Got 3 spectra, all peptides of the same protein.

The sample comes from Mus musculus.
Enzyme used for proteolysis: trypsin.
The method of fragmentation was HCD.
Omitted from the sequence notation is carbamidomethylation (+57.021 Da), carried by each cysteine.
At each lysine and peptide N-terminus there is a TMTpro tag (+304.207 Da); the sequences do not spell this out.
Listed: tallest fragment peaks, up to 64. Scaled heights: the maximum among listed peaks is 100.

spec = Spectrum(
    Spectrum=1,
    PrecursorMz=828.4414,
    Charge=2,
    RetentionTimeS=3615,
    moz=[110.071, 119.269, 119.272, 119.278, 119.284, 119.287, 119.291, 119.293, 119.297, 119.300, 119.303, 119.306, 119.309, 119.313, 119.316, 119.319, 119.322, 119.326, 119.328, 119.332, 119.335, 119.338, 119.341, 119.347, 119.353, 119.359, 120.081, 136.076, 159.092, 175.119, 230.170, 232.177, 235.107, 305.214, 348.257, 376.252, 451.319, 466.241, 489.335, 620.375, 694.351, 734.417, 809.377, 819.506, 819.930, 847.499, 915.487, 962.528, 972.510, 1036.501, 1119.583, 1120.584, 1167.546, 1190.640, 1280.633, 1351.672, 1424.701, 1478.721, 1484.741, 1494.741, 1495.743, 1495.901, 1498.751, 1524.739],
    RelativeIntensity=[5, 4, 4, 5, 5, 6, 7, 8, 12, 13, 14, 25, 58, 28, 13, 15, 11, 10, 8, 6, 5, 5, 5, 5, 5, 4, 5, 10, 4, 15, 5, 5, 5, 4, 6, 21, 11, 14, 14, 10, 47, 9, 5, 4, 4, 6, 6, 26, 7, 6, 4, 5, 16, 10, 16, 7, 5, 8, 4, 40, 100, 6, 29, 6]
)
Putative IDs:
#1 AIMNLDVEQYR - almost certain
Ion assignments:
136.08  Imm-Y
175.12  y1
305.21  intact tag
348.26  a1
376.25  b1
466.24  y3
489.34  b2
620.38  b3
694.35  y5
734.42  b4
809.38  y6
819.51  a5
819.93  precursor-NH3++
847.50  b5
962.53  b6
1036.50  y8
1167.55  y9
1190.64  b8
1280.63  y10

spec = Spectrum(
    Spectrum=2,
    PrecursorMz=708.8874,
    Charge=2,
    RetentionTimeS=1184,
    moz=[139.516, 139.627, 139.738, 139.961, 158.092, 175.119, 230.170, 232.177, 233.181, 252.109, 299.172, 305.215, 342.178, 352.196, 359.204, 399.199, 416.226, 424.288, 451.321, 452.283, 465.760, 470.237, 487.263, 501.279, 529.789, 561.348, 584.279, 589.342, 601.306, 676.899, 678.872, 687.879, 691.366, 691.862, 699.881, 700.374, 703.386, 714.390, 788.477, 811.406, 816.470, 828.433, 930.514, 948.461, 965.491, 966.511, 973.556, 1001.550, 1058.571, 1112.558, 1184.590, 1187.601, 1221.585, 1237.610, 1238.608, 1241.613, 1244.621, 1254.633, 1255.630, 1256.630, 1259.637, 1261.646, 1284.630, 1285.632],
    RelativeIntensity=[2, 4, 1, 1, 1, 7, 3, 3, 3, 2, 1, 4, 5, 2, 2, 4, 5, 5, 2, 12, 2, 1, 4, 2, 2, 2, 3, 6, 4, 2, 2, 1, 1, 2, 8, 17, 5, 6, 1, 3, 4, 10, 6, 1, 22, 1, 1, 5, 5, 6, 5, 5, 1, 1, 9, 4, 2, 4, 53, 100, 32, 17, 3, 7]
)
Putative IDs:
#1 FHNLNAGPSR - almost certain
Ion assignments:
158.09  y1-NH3
175.12  y1
299.17  LNA internal
305.22  intact tag
342.18  y3-NH3
359.20  y3
399.20  y4-NH3
416.23  y4
424.29  a1
452.28  b1
465.76  b5++
470.24  y5-NH3
487.26  y5
501.28  b6++
529.79  b7++
561.35  a2
584.28  y6-NH3
589.34  b2
601.31  y6
699.88  precursor-H2O++
700.37  precursor-NH3++
703.39  b3
714.39  y7
788.48  a4
811.41  y8-NH3
816.47  b4
828.43  y8
930.51  b5
948.46  y9-NH3
965.49  y9
973.56  a6
1001.55  b6
1058.57  b7

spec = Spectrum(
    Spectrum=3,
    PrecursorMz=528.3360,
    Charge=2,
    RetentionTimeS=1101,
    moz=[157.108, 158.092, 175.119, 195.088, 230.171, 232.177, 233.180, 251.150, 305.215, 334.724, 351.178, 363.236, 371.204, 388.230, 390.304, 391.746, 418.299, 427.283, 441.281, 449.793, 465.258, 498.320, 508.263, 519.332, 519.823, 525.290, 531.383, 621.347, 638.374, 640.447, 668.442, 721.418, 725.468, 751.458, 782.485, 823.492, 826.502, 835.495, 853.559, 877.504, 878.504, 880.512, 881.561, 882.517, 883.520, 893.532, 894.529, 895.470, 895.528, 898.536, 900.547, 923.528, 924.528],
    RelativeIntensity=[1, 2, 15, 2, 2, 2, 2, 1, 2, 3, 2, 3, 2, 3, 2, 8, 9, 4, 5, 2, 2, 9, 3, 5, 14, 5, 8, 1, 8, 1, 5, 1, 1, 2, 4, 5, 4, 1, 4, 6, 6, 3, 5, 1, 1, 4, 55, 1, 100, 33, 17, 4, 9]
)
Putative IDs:
#1 LIHGGVR - almost certain
Ion assignments:
157.11  y1-H2O
158.09  y1-NH3
175.12  y1
305.22  intact tag
351.18  HGGV internal
363.24  b4++
371.20  y4-NH3
388.23  y4
390.30  a1
391.75  b5++
418.30  b1
441.28  b6++
508.26  y5-NH3
519.33  precursor-H2O++
519.82  precursor-NH3++
525.29  y5
531.38  b2
621.35  y6-NH3
638.37  y6
640.45  a3
668.44  b3
725.47  b4
782.49  b5
853.56  a6
881.56  b6

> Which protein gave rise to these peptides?
Glycerol-3-phosphate dehydrogenase, mitochondrial (Gpd2, Q64521).

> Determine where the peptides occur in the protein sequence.
LIHGGVR (114-120), AIMNLDVEQYR (125-135), FHNLNAGPSR (454-463).

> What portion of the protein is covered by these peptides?
28/727 residues (4%).